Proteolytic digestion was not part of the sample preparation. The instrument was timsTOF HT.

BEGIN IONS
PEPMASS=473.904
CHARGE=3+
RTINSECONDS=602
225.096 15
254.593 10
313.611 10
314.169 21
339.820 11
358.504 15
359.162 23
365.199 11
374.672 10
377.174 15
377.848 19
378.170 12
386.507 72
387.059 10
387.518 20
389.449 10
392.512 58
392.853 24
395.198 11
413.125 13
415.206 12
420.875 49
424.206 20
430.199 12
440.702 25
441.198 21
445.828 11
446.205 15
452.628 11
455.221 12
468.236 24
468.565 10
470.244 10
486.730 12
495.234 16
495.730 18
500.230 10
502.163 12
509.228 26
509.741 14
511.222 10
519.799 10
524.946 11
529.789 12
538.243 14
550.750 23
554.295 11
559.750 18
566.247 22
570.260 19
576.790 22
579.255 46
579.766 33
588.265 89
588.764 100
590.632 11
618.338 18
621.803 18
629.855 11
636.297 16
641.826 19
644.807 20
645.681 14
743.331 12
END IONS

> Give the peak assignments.
641.826: y12++ | 225.096: b2 | 440.702: b8++ | 509.228: b9++ | 559.750: b10++ | 588.265: b11++ | 644.807: b12++ | 636.297: b6-H2O | 500.230: b9-H2O++ | 550.750: b10-H2O++ | 579.255: b11-H2O++ | 468.236: precursor-NH3+++ | 588.764: b11++ isotope

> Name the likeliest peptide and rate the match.
HSGSERPEHTGLL
Certainty: confident, 99%

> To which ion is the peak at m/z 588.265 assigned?
m/z 588.265 is labelled b11++, which refers to the first 11 residues (HSGSERPEHTG), charge 2+.

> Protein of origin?
Basal cell adhesion molecule (Bcam, Q9R069), residues 591 to 603.

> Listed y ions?
y12.

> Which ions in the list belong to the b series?
b2, b8, b9, b10, b11 and b12.